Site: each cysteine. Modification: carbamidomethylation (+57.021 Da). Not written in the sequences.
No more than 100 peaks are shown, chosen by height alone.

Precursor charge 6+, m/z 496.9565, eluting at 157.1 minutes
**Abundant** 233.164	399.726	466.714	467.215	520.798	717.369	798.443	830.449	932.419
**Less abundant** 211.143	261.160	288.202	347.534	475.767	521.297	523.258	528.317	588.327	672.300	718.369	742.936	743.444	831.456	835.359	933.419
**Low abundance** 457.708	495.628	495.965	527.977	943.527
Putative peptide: MRPLTLHTPKPLVPVAGQPLIEYHLR
ID confidence: high
Runners-up: none close
Elemental formula: C138H226N38O33S
Monoisotopic mass: 2975.6895 Da
Precursor error: +2.0 ppm
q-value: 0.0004
Protein: N-acetylmuramate alpha-1-phosphate uridylyltransferase (murU, Q88QT2)
Fragment annotation:
717.37 y5
830.45 y6
520.80 y8^2
588.33 y4
288.20 y2
521.30 y8^2 M+1
742.94 b13^2
347.53 y8^3
743.44 b13^2 M+1
831.46 y6 M+1
475.77 b8^2
718.37 y5 M+1
943.53 y7
527.98 b14^3

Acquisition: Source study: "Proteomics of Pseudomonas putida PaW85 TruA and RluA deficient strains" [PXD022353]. Derived from Pseudomonas putida KT2440. The sample: strain: PaW85 (KT2440 isogenic); material: whole cells; genotype: wild type; medium: M9 glucose + casamino acids; time: mid-log phase. Digested with trypsin. MS instrument: LTQ Orbitrap XL.